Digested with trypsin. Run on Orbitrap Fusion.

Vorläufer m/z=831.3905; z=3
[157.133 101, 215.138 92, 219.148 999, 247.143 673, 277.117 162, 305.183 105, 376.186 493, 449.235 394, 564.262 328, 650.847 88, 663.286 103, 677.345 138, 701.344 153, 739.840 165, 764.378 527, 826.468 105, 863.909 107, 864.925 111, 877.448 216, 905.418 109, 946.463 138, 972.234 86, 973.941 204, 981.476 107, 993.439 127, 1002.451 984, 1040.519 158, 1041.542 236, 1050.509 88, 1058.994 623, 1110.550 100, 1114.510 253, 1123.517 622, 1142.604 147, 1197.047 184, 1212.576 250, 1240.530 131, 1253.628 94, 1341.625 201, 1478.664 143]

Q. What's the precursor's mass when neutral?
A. Neutral mass = 3 × (m/z − 1.00728) = 2491.150 Da.

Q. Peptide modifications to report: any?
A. The answer is no.

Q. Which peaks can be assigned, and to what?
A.
y(3) +TGK: 305.183
y(5) +GS: 449.235
y(6) +D: 564.262
y(7) +L: 677.345
y(8) +S: 764.378
y(10) +YI: 1040.519
y(12) +GD: 1212.576
y(13) +E: 1341.625
y(14) +H: 1478.664
y(14)++: 739.840
y(18)++: 973.941
y(19)++ +G: 1002.451
y(20)++ +L: 1058.994
y(21)++ +E: 1123.517
y(22)++ +F: 1197.047
b(2) +VF: 247.143
b(3) +E: 376.186
y(19)-H2O++: 993.439
y(21)-H2O++: 1114.510
a(2): 219.148
internal-FE: 277.117

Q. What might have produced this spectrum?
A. VFELGGYTFHEGDYISLDGSTGK (prob. 99%)

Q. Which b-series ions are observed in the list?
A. b2 and b3.